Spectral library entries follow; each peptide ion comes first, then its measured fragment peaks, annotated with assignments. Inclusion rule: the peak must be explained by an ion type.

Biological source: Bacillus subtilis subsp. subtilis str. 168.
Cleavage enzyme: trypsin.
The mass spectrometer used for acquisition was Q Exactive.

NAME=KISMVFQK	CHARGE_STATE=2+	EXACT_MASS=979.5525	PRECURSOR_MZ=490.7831
m/z = 101.071 | y = 6 | ion = immonium Q
m/z = 104.052 | y = 2 | ion = immonium M
m/z = 120.081 | y = 8 | ion = immonium F
m/z = 129.102 | y = 100 | ion = y1-H2O
m/z = 130.086 | y = 8 | ion = y1-NH3
m/z = 147.113 | y = 21 | ion = y1
m/z = 258.145 | y = 7 | ion = y2-NH3
m/z = 275.172 | y = 5 | ion = y2
m/z = 422.240 | y = 9 | ion = y3
m/z = 482.275 | y = 3 | ion = precursor-NH3(2+)
m/z = 706.403 | y = 3 | ion = b6
m/z = 739.379 | y = 39 | ion = y6
m/z = 852.464 | y = 18 | ion = y7
m/z = 980.561 | y = 21 | ion = precursor
Estimated confidence: 0.99

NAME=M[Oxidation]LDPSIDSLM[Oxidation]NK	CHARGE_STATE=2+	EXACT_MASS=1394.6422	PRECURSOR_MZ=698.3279
m/z = 104.053 | y = 6 | ion = immonium M
m/z = 129.102 | y = 38 | ion = y1-H2O
m/z = 130.086 | y = 18 | ion = y1-NH3
m/z = 147.113 | y = 25 | ion = y1
m/z = 197.128 | y = 43 | ion = b2-CH4SO
m/z = 233.132 | y = 94 | ion = a2
m/z = 261.127 | y = 100 | ion = b2
m/z = 261.156 | y = 11 | ion = y2
m/z = 312.155 | y = 34 | ion = b3-CH4SO
m/z = 358.147 | y = 7 | ion = b3-H2O
m/z = 376.154 | y = 70 | ion = b3
m/z = 408.191 | y = 11 | ion = y3
m/z = 413.203 | y = 12 | ion = internal-LDPS
m/z = 544.313 | y = 6 | ion = y5-CH4SO
m/z = 608.307 | y = 10 | ion = y5
m/z = 723.336 | y = 13 | ion = y6
m/z = 923.440 | y = 4 | ion = y8
m/z = 956.506 | y = 45 | ion = y9-CH4SO
m/z = 1002.490 | y = 10 | ion = y9-H2O
m/z = 1020.501 | y = 58 | ion = y9
m/z = 1071.536 | y = 5 | ion = y10-CH4SO
m/z = 1135.535 | y = 17 | ion = y10
Estimated confidence: 0.99